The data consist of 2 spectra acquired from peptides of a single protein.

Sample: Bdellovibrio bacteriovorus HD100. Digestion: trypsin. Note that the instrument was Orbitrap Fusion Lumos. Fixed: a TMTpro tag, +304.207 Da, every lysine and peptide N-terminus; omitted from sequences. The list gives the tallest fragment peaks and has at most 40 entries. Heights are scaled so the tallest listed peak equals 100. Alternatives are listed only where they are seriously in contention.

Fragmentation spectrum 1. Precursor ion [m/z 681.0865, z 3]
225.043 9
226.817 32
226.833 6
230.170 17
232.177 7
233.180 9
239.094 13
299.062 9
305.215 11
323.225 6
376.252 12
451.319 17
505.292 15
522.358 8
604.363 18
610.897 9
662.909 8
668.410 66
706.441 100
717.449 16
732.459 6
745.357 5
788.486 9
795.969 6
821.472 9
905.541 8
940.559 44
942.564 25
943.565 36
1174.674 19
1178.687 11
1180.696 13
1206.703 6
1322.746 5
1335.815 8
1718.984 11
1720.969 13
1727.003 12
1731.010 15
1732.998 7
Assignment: AEVLAKDPSAK (99%)
Fragment annotation: y1 +K (451.319), y2 +A (522.358), y4 +PS (706.441), y5 +D (821.472), y7(2+) +AK (662.909), b1 +A (376.252), b2 +E (505.292), b3 +V (604.363), b4 +L (717.449), b5 +A (788.486), b6(2+) +K (610.897), b7 +D (1335.815), b7(2+) (668.410), b10(2+) +PSA (795.969), int. LAKD (732.459), intact tag (305.215)

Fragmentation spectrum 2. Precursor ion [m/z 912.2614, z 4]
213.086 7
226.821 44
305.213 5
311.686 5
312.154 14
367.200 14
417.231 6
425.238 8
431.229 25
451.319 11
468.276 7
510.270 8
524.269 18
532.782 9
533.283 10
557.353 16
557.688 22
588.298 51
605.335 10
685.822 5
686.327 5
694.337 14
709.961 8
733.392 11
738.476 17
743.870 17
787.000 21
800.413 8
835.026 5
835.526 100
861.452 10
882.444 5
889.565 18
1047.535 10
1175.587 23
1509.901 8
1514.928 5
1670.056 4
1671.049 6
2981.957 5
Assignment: YHQQWQPDVLYVDPPGPKPEVLK (99%)
Fragment annotation: y1 +K (451.319), y5 (889.565), y7(2+) +PK (709.961), y8(2+) +G (738.476), y9(2+) +P (787.000), y10 +P (1670.056), y10(2+) (835.526), y10(3+) (557.353), b1 +Y (468.276), b2 +H (605.335), b3 +Q (733.392), b3(2+) (367.200), b4 +Q (861.452), b4(2+) (431.229), b5 +W (1047.535), b5(2+) (524.269), b6 +Q (1175.587), b6(2+) (588.298), b8(2+) +PD (694.337), b9(2+) +V (743.870), b10(2+) +L (800.413), b8-NH3(2+) (685.822), int. PD (213.086), int. PDV (312.154), int. PDVL (425.238), intact tag (305.213), y10(3+) iso1 (557.688), b8-NH3(2+) iso1 (686.327), y10 iso1 (1671.049)

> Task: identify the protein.
Glutathione hydrolase proenzyme (ggt, Q6MHR2).

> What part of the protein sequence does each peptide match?
AEVLAKDPSAK (193-203), YHQQWQPDVLYVDPPGPKPEVLK (512-534).

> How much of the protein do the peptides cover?
Residue count: 34 covered of 577 total (6%).